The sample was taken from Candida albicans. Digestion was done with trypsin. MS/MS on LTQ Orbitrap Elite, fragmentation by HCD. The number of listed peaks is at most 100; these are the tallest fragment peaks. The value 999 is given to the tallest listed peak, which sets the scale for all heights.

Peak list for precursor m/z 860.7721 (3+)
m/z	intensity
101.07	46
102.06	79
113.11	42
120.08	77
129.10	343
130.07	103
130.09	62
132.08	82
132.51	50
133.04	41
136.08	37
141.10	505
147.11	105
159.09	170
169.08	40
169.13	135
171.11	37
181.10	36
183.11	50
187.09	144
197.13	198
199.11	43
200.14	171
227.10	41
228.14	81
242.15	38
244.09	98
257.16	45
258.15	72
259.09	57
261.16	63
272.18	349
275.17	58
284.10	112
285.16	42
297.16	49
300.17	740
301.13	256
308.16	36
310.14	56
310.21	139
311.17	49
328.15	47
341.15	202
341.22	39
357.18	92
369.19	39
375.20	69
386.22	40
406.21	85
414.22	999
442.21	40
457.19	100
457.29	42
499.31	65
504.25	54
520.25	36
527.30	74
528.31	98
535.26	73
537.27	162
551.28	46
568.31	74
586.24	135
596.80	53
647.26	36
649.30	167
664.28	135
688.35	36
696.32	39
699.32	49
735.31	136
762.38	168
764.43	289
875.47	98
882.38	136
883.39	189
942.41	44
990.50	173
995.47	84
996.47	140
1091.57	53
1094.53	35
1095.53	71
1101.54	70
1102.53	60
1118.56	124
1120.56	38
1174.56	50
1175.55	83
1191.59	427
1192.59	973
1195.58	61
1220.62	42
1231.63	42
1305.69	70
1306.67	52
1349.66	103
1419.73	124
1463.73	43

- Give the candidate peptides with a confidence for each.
  KVPENPVPTEEEIQDILNEMQK (99%)

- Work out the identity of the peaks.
  imm. Q at 101.07 | imm. E at 102.06 | y1-H2O at 129.10 | y1-NH3 at 130.09 | y1 at 147.11 | y2-H2O at 257.16 | y2-NH3 at 258.15 | y2 at 275.17 | y3 at 406.21 | y4 at 535.26 | b5-NH3 at 551.28 | b5 at 568.31 | y5 at 649.30 | y6 at 762.38 | b7 at 764.43 | y7 at 875.47 | y8 at 990.50 | b10 at 1091.57 | y9-NH3 at 1101.54 | y9 at 1118.56 | b11 at 1220.62 | y10 at 1231.63 | b12 at 1349.66
Probable co-eluting peptide: LWNLPVIFAC[+57.0215]ENNK (2+, m/z 859.44): y2 at 261.16 | b2 at 300.17 | y3 at 375.20 | b3 at 414.22 | y4 at 504.25 | b4 at 527.30 | y5 at 664.28 | y6 at 735.31 | y7 at 882.38 | y9 at 1094.53 | y10 at 1191.59